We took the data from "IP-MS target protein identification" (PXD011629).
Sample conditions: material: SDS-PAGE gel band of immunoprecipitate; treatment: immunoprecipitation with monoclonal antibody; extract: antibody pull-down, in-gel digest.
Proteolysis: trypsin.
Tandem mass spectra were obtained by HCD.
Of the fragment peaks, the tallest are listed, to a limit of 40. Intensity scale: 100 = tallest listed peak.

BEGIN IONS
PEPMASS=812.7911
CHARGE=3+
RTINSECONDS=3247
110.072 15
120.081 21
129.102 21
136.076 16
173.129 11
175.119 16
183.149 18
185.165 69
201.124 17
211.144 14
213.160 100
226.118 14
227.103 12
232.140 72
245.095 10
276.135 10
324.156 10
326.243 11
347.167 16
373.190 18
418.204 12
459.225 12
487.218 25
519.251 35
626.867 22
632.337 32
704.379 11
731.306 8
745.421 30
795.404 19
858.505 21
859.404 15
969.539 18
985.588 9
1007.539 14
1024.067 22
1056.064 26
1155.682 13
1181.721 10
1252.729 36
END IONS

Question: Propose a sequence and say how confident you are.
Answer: IVLPPEYPM(ox)KPPSIILLTAN(deam)GR - 0.95

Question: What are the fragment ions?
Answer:
175.119	y(1)
232.140	y(2)
347.167	y(3)
418.204	y(4)
519.251	y(5)
632.337	y(6)
745.421	y(7)
858.505	y(8)
1155.682	y(11)
1252.729	y(12)
626.867	y(12)++
1007.539	y(18)++
1056.064	y(19)++
704.379	y(19)+++
213.160	b(2)
326.243	b(3)
1024.067	y(19)-CH4SO++
185.165	a(2)
173.129	int SI-CO
183.149	int LP-CO
201.124	int SI
211.144	int LP
227.103	int PE
245.095	int PM(ox)
276.135	int M(ox)K
324.156	int PPE
373.190	int PM(ox)K
487.218	int PPEY
731.306	int PPEYPM(ox)
136.076	Imm-Y